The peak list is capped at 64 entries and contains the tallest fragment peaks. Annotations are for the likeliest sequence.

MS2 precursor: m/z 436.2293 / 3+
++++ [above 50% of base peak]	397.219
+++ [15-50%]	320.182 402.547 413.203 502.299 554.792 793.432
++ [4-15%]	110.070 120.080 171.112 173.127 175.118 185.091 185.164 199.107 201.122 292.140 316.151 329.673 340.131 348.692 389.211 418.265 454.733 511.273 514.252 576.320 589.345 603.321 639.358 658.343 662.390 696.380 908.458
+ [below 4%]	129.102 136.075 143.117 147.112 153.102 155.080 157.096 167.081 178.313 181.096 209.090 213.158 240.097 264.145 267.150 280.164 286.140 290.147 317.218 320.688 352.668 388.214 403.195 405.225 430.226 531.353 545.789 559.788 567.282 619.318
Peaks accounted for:
ion	m/z
y1	175.118
y2	290.147
y3	389.211
y4	502.299
y5	639.358
y5²⁺	320.182
y6	696.380
y6²⁺	348.692
y7	793.432
y7²⁺	397.219
y8	908.458
y8²⁺	454.733
y9²⁺	511.273
y10²⁺	554.792
y11²⁺	603.321
y11³⁺	402.547
b2	199.107
b3	286.140
b5	514.252
b8²⁺	403.195
y7-H2O²⁺	388.214
y10-H2O²⁺	545.789
b2-H2O	181.096
a2	171.112
p-H2O³⁺	430.226
int PG	155.080
int PS-CO	157.096
int PS-H2O	167.081
int SL-CO	173.127
int PS	185.091
int LV-CO	185.164
int SL	201.122
int LV	213.158
int PGH	292.140
int SLD	316.151
int PGHL	405.225
int PSLD	413.203
int PGHLVD	619.318
H immonium	110.070
Matches:
1. TPSLDPGHLVDR (confidence 0.99)
Theoretical neutral mass: 1305.6677 Da | Precursor mass error: -1.3 ppm | Share of listed intensity explained: 80% | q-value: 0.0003 | Protein match: Cell wall surface anchor family protein (FGENESH: predicted gene_14.66, A0A0K3CQ97) | Protein positions: 1040-1051 | Species: Rhodotorula toruloides | Observed mass: 1305.666 Da

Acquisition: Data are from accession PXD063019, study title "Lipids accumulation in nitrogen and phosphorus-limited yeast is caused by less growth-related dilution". Species listed for the study: Yarrowia lipolytica and Rhodotorula toruloides. Sample conditions: strain: IFO0880; material: cells; method: label-free data-dependent acquisition, Orbitrap Fusion Lumos. The digest was prepared with trypsin. Fragmentation used: HCD.